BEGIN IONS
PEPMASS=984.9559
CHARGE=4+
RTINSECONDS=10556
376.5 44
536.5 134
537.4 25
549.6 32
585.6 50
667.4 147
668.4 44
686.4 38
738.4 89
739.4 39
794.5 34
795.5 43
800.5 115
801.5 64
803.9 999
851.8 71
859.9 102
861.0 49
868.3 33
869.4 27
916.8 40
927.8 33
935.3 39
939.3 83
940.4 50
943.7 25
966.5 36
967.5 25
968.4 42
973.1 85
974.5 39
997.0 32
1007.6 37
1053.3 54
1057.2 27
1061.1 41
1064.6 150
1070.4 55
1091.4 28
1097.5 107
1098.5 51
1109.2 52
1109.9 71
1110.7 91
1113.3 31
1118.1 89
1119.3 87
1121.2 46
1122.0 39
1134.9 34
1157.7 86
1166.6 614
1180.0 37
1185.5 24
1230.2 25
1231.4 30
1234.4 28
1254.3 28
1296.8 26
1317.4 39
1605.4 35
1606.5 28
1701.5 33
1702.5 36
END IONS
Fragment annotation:
376.5 y1 +K[TMT6plex]
536.5 y2 +C[Carbamidomethyl]
667.4 y3 +M
738.4 y4 +A
859.9 y13^2
1061.1 y16^2 +EC[Carbamidomethyl]L
1118.1 y17^2 +N
1296.8 y20^2 +EDI
585.6 b3 +[TMT6plex]-ELI
686.4 b4 +T
1185.5 b9
1166.6 b18^2
1701.5 b28^2
1157.7 b18-H2O^2 or a9
537.4 y2 isotope
739.4 y4 isotope
Candidate peptides:
- [TMT6plex]-ELITN[Deamidated]PAESC[Carbamidomethyl]EDINEC[Carbamidomethyl]LLPGFSC[Carbamidomethyl]GDFAMC[Carbamidomethyl]K[TMT6plex] (fair, 70%)
- [TMT6plex]-ELITNPAESC[Carbamidomethyl]EDINEC[Carbamidomethyl]LLPGFSC[Carbamidomethyl]GDFAMC[Carbamidomethyl]K[TMT6plex] picked at isotope +1 (speculative, 10%)
Precursor neutral mass: 3935.794 Da

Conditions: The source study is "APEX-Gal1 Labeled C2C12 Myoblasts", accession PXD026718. The material is from Mus musculus. Conditions of this sample: strain: C2C12; material: myoblast cells; treatment: APEX-galectin-1 proximity labeling; extract: streptavidin enrichment of biotinylated proteins. Digestion enzyme: trypsin. The mass spectrometer used was Orbitrap Fusion, with CID as the fragmentation method. Fragments were measured at unit resolution, so match them within 0.5 m/z.